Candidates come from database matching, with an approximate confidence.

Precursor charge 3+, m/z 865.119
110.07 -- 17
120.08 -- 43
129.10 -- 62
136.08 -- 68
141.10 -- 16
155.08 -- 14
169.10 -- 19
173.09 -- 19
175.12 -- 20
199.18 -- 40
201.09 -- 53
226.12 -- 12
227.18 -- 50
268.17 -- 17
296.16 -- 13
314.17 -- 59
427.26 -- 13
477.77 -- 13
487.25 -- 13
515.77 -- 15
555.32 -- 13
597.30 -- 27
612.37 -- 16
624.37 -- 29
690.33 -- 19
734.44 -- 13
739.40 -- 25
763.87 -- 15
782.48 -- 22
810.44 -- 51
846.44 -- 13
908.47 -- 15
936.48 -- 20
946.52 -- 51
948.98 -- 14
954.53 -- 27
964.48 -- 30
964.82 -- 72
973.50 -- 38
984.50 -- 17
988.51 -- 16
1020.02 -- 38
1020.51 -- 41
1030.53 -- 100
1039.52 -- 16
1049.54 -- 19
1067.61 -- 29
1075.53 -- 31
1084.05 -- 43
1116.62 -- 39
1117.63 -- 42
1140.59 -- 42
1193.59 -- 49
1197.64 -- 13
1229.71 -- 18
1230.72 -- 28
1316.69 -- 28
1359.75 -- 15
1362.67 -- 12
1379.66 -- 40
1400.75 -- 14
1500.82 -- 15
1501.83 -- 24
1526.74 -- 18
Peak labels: 624.37 is y5; 739.40 is y6 +D; 810.44 is y7 +A; 973.50 is y8 +Y; 487.25 is y8(2+); 1030.53 is y9 +G; 515.77 is y9(2+); 1193.59 is y10 +Y; 597.30 is y10(2+); 1379.66 is y12 +GE; 690.33 is y12(2+); 1526.74 is y13 +F; 763.87 is y13(2+); 948.98 is y16(2+) +KEL; 984.50 is y17(2+) +A; 1020.02 is y18(2+) +A; 1084.05 is y19(2+) +Q; 1140.59 is y20(2+) +L; 201.09 is b2 +EA; 314.17 is b3 +L; 427.26 is b4 +L; 555.32 is b5 +Q; 954.53 is b9; 477.77 is b9(2+); 1067.61 is b10 +L; 1400.75 is b13 +FGE; 129.10 is y1-H2O; 1075.53 is y19-NH3(2+); 296.16 is b3-H2O; 173.09 is a2; 199.18 is int(LL-CO); 227.18 is int(LL); 120.08 is immonium F; 136.08 is immonium Y
Peptide call: EALLQAAKELFGEYGYADTTFKK
Match probability: 99%
Monoisotopic mass: 2592.3112 Da
Backbone bonds with an ion: 15 of 22
Taxon: Nitratidesulfovibrio vulgaris
Further peaks fit a co-eluting peptide: KVAAELGLPDFIIWR, charge 2, m/z 864.50; its peaks: 175.12 is y1; 612.37 is b6; 734.44 is y5; 782.48 is b8; 946.52 is y7; 1116.62 is y9; 1229.71 is y10

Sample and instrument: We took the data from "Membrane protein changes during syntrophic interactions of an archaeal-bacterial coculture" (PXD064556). The study's record names Nitratidesulfovibrio vulgaris str. Hildenborough and Methanococcus maripaludis S2. Experimental condition: material: whole cells; medium: CCMA medium, anaerobic, 37 °C; time: stationary phase. The protein sample was treated with trypsin for digestion. Spectra were recorded on Orbitrap Exploris 480 using HCD fragmentation.